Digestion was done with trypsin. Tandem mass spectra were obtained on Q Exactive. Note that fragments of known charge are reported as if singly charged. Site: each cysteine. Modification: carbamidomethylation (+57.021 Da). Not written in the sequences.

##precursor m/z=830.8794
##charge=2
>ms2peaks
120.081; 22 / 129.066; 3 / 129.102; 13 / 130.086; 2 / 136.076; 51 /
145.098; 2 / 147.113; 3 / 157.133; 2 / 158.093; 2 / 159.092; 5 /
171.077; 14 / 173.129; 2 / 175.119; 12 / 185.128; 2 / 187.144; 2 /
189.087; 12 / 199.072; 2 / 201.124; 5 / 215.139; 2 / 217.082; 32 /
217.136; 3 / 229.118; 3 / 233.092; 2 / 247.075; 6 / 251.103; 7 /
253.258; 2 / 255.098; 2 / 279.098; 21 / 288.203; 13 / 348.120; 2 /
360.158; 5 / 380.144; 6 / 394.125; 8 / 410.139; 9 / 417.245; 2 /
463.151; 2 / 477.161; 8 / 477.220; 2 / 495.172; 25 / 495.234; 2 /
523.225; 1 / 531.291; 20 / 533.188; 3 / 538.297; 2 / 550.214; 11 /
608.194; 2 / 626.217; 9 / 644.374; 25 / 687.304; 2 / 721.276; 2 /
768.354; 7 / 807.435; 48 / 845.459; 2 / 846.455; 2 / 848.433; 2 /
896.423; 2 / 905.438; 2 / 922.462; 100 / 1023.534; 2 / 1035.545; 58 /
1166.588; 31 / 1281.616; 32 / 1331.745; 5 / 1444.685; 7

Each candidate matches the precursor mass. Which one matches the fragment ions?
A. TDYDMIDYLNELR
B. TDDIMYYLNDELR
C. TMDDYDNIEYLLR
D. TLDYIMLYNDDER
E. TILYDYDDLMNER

A - TDYDMIDYLNELR. Counting the matched b and y ions gives 15 for A, 6 for B, 7 for C, 2 for D and 2 for E.

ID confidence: 99%
Identified fragments:
175.119,y1 +R
288.203,y2 +L
417.245,y3 +E
531.291,y4 +N
644.374,y5 +L
807.435,y6 +Y
922.462,y7 +D
1035.545,y8 +I
1166.588,y9 +M
1281.616,y10 +D
1444.685,y11 +Y
217.082,b2 +TD
380.144,b3 +Y
495.172,b4 +D
626.217,b5 +M
158.093,y1-NH3
905.438,y7-NH3
199.072,b2-H2O
477.161,b4-H2O
189.087,a2
201.124,internal ID-CO
229.118,internal ID
247.075,internal DM
251.103,internal DY-CO
279.098,internal DY
360.158,internal DMI
394.125,internal DYD
410.139,internal YDM
523.225,internal YDMI
136.076,Y immonium